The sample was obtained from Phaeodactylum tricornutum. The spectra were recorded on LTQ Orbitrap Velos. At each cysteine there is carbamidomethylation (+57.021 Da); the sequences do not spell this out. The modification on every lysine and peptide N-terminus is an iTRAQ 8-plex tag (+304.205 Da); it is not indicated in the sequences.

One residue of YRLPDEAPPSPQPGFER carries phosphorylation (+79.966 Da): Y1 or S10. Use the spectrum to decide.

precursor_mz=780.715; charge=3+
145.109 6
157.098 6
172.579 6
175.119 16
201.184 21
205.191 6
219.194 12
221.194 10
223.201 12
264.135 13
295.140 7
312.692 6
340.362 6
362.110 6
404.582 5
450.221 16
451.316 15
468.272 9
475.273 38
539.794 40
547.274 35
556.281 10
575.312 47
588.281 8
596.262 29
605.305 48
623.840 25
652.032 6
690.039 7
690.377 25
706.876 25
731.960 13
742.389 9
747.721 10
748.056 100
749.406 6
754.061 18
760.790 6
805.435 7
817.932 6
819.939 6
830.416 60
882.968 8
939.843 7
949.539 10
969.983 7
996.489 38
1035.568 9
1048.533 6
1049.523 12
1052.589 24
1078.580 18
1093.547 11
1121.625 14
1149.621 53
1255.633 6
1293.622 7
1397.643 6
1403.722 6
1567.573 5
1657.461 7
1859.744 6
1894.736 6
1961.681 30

Looking at b6++ at 539.794, b7++ at 575.312 and b7 at 1149.621, the match is with S10, not with Y1. Position of the modification: S10. Written out: YRLPDEAPPS[+79.9663]PQPGFER.

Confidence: 0.99
Explained peaks:
175.119  y1
312.692  b2++
362.110  internal PPS[+79.9663]
450.221  y8-H3PO4++
468.272  b1
475.273  b5++
539.794  b6++
547.274  y10-H3PO4++
575.312  b7++
588.281  y5-NH3
596.262  y10++
605.305  y5
623.840  b8++
706.876  b10-H3PO4++
748.056  precursor-H3PO4+++
830.416  y7
949.539  b5
996.489  y9-H3PO4
1078.580  b6
1093.547  y10-H3PO4
1121.625  a7
1149.621  b7
1293.622  y12-H3PO4